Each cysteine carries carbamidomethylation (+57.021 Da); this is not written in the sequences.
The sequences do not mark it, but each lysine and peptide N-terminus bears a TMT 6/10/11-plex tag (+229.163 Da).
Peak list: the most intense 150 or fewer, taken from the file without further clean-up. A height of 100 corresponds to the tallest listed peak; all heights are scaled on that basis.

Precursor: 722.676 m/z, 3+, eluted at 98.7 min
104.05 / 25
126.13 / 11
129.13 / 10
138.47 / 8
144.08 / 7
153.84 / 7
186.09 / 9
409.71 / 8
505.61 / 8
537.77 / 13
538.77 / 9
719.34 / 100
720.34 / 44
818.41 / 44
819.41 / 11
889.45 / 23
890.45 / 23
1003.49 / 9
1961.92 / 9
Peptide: AESSDVANAVLDGADCVML
Confidence: low, 60%
Observed mass: 2165.006 Da
Identified fragments: b5 (719.34), b6 (818.41), b7 (889.45), b8 (1003.49), AN internal (186.09), imm(M) (104.05), reporter ion (126.13), reporter ion (129.13), b5 13C (720.34), b6 13C (819.41), b7 13C (890.45)

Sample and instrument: The sample comes from Danio rerio. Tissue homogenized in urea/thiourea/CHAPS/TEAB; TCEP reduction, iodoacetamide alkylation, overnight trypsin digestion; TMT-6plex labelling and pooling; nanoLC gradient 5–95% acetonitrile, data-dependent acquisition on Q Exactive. Recorded for this sample: material: liver; time: 21 days exposure. Proteins were digested with trypsin. Instrument used: Q Exactive.